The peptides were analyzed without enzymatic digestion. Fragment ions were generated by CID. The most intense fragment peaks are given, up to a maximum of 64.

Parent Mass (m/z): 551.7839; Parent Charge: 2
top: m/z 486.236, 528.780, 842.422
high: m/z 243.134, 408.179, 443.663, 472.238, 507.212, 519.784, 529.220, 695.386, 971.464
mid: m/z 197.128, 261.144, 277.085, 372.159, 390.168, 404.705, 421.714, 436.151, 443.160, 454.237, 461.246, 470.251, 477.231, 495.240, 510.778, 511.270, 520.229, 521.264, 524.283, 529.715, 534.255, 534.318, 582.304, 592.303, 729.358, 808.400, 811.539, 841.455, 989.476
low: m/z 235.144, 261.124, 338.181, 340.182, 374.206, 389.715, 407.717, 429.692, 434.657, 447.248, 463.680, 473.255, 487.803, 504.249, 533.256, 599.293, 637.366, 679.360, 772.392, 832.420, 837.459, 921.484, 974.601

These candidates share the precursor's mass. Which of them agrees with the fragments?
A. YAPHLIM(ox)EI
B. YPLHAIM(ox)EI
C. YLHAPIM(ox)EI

Final answer: B, YPLHAIM(ox)EI.

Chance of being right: 99%
Peak labels: [(243.134, "y(2)-H2O"), (261.124, "b(2)"), (261.144, "y(2)"), (277.085, "internal M(ox)E"), (374.206, "b(3)"), (390.168, "y(3)-H2O"), (408.179, "y(3)"), (421.714, "b(7)(2+)"), (461.246, "y(8)-H2O(2+)"), (470.251, "y(8)(2+)"), (477.231, "b(8)-H2O(2+)"), (486.236, "b(8)(2+)"), (511.270, "b(4)"), (519.784, "p-CH4SO(2+)"), (521.264, "y(4)"), (582.304, "b(5)"), (592.303, "y(5)"), (679.360, "internal PLHAIM(ox)"), (695.386, "b(6)"), (729.358, "y(6)"), (842.422, "b(7)"), (921.484, "y(8)-H2O"), (971.464, "b(8)")]